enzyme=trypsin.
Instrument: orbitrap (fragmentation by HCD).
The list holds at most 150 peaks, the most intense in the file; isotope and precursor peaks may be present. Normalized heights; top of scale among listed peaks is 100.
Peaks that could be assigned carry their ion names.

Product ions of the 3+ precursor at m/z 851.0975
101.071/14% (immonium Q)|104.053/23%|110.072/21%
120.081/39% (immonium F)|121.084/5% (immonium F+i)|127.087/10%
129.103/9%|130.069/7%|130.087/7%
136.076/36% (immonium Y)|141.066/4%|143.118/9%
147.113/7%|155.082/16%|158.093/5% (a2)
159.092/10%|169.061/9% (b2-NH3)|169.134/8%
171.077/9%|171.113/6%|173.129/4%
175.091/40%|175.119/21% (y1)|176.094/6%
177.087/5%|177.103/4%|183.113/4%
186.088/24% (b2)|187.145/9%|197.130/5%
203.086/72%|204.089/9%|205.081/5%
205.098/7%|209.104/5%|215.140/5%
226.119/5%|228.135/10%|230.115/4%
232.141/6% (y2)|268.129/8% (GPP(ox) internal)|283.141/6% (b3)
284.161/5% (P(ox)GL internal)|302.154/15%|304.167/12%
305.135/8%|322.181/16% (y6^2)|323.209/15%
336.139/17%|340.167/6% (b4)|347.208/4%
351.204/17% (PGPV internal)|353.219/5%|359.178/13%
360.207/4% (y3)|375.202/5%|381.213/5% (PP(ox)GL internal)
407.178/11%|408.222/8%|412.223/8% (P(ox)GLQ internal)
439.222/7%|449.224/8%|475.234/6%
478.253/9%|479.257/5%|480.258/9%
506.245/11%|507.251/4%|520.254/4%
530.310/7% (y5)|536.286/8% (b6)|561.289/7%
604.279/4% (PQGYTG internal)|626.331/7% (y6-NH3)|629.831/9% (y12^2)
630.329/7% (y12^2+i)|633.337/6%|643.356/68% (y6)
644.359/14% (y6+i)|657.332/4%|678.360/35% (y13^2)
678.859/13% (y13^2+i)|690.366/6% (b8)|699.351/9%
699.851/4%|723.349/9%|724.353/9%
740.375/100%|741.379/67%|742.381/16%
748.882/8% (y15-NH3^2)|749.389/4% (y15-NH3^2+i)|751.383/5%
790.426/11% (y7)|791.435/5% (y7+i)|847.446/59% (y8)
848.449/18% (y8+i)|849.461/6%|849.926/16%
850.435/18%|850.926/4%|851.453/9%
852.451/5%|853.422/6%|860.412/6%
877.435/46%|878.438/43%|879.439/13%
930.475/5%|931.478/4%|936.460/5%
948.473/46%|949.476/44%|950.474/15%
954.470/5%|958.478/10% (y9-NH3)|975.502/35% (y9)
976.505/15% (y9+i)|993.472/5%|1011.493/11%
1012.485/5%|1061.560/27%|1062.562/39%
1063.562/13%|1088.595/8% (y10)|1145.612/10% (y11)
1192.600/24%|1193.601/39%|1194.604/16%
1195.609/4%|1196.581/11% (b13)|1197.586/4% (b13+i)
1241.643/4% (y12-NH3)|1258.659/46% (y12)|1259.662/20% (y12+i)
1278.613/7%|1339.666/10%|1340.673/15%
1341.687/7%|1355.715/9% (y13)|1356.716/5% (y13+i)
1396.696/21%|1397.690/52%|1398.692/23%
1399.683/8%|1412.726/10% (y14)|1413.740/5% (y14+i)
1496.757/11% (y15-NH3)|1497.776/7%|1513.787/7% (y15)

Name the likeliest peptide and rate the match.
GQPGPVGPQGYTGPP(ox)GLQGFP(ox)GLQGR
Confidence in the match: 0.90
Also possible: none close

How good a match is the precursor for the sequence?
Theoretical m/z 851.0945; mass error +3.6 ppm.